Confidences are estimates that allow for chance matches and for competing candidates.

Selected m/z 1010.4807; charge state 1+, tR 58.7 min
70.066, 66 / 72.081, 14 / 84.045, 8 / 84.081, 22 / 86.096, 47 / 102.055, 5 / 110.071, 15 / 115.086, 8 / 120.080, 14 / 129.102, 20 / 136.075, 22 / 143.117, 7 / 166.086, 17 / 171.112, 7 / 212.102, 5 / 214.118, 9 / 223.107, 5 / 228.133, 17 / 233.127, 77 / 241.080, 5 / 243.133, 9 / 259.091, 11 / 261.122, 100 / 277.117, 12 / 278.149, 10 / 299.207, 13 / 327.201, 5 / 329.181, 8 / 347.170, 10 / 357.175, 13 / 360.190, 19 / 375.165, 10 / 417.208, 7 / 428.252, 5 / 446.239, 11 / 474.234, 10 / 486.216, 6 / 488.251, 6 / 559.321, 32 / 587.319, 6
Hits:
- PYVGGLEEF: secure
Modified residues: none
Elemental formula: C48H67N9O15
Precursor mass error: -2.2 ppm
Matched intensity: 80%
Backbone bonds with an ion: 6 of 8
Order not fixed by the main ion series: P1-Y2
What each peak is:
m/z 261.122: b2
m/z 233.127: a2
m/z 70.066: Imm-P
m/z 86.096: Imm-L/I
m/z 559.321: a6
m/z 136.075: Imm-Y
m/z 360.190: b3
m/z 228.133: int(GGL)
m/z 166.086: y1
m/z 72.081: Imm-V
m/z 120.080: Imm-F
m/z 357.175: int(GGLE)
m/z 277.117: y2-18
m/z 259.091: int(EE)
m/z 446.239: a5
m/z 474.234: b5
m/z 243.133: int(LE)
m/z 214.118: int(VGG)
m/z 84.045: Imm-E-18
m/z 171.112: int(GL)
m/z 143.117: int(GL-28)
m/z 417.208: b4
m/z 587.319: b6
m/z 102.055: Imm-E
m/z 327.201: int(VGGL)
m/z 241.080: int(EE-18)

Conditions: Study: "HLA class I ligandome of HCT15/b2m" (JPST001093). The material is from Homo sapiens. Note that the peptides were measured with no protease digestion. Spectra from Q Exactive.